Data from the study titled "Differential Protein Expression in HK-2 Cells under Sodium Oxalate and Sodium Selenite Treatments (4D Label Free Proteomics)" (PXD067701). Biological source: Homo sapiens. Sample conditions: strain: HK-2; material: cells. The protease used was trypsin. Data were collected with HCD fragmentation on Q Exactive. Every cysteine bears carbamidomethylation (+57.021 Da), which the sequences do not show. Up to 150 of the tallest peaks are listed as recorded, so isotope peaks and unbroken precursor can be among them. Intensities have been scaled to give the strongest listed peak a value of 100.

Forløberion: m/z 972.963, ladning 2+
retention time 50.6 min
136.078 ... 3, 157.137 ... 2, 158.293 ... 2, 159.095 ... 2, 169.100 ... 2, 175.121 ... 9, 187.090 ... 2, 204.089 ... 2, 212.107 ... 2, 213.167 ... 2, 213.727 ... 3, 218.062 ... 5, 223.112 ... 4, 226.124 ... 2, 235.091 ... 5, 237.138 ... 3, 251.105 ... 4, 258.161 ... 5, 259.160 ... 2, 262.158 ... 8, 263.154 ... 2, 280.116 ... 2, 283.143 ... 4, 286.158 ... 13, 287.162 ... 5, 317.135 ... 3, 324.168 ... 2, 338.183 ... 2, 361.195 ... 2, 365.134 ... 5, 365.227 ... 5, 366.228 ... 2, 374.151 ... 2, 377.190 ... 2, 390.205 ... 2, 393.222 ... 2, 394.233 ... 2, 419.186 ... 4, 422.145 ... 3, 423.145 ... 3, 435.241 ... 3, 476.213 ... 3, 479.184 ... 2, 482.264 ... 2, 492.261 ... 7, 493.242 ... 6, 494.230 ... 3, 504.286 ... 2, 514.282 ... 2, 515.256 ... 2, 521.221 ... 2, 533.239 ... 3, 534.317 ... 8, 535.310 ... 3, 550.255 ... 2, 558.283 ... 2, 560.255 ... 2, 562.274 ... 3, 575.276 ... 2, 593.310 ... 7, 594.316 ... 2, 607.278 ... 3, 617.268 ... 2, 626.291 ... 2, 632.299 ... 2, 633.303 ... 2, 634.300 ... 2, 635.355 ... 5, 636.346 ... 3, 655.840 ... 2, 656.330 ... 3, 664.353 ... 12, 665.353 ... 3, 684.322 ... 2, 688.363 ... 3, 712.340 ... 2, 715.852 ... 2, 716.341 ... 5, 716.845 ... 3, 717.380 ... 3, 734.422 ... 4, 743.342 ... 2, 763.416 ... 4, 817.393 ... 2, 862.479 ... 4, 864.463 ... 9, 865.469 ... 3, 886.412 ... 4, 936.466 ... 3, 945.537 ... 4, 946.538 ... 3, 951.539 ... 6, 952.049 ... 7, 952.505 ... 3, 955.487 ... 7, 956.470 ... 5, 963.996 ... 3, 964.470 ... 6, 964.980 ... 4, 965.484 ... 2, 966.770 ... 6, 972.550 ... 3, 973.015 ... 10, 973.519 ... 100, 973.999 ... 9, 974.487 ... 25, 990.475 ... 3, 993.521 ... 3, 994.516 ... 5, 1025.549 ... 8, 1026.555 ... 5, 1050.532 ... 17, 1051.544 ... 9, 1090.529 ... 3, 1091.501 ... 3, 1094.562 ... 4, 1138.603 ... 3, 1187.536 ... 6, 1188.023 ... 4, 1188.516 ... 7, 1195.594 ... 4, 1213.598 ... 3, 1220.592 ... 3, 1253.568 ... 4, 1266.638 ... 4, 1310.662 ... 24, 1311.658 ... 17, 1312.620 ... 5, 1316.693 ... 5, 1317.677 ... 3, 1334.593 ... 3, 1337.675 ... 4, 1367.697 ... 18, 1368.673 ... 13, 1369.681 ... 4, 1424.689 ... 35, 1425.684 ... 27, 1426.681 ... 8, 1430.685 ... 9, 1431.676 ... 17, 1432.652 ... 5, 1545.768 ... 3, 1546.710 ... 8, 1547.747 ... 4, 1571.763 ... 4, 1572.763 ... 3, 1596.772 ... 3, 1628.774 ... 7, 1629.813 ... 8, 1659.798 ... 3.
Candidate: GVCGFGGPYGETVATGPYR (very strong)
Modified residues: only the fixed ones
Calculated monoisotopic mass: 1943.8836 Da
Matched intensity: 30%
Bonds covered: 15 of 18
Taxon: Homo sapiens
Neutral mass: 1943.911 Da
Specificity: one end was not made by the enzyme
Ion assignments: [(136.078, "immonium Y"), (175.121, "y(1)"), (212.107, "GGP internal"), (317.135, "b(3)"), (338.183, "y(2)"), (365.134, "CGF internal"), (374.151, "b(4)"), (435.241, "y(3)"), (492.261, "y(4)"), (521.221, "b(5)"), (593.310, "y(5)"), (594.316, "y(5) isotope"), (664.353, "y(6)"), (665.353, "y(6) isotope"), (763.416, "y(7)"), (864.463, "y(8)"), (865.469, "y(8) isotope"), (886.412, "y(17)-NH3^2+"), (993.521, "y(9)"), (1050.532, "y(10)"), (1051.544, "y(10) isotope"), (1195.594, "y(11)-H2O"), (1213.598, "y(11)"), (1310.662, "y(12)"), (1311.658, "y(12) isotope"), (1334.593, "b(14)-H2O"), (1424.689, "y(14)"), (1425.684, "y(14) isotope"), (1426.681, "y(14) 2nd isotope"), (1571.763, "y(15)"), (1572.763, "y(15) isotope"), (1628.774, "y(16)")]